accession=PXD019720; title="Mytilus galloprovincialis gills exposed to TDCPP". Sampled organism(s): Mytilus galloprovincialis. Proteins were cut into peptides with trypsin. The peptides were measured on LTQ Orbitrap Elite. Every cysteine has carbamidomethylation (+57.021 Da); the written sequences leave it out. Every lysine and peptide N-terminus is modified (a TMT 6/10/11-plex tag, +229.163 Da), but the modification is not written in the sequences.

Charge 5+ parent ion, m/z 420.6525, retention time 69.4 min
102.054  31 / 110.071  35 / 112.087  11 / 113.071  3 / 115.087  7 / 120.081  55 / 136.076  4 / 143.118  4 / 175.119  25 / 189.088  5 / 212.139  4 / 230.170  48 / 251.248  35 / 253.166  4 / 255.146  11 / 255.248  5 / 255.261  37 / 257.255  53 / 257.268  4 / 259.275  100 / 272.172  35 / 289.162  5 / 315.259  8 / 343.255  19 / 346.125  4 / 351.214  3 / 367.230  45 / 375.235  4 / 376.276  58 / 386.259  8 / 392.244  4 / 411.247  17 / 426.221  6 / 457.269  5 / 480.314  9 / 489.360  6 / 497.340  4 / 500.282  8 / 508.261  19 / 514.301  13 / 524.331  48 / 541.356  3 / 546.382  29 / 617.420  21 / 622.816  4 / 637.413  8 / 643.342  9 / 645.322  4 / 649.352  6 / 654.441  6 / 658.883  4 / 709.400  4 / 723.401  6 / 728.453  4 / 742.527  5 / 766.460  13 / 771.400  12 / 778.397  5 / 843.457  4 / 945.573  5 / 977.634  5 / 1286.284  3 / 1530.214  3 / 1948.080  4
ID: IKREDSEELLRPR
Assignment confidence: 0.99
PTMs: only the fixed ones
Chemical formula: C85[13C]8H161N25[15N]2O27
Error: -0.1 ppm
Intensity explained: 32%
Bond coverage: 7 of 12
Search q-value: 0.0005
Source protein: Tyrosine-protein kinase (MGAL_10B051733, A0A8B6C3T8)
Position in protein: 88-100
Fragment matches:
524.331 y4-NH3
230.170 whole tag
272.172 y2
102.054 immonium E
175.119 y1
343.255 b1
411.247 y3-NH3
766.460 y6-NH3
255.146 y2-NH3
112.087 immonium R-NH3
315.259 a1
500.282 y8 2+
637.413 y5-NH3
654.441 y5
723.401 b8 2+
658.883 b7 2+
392.244 y6 2+
346.125 int. SEE
541.356 y4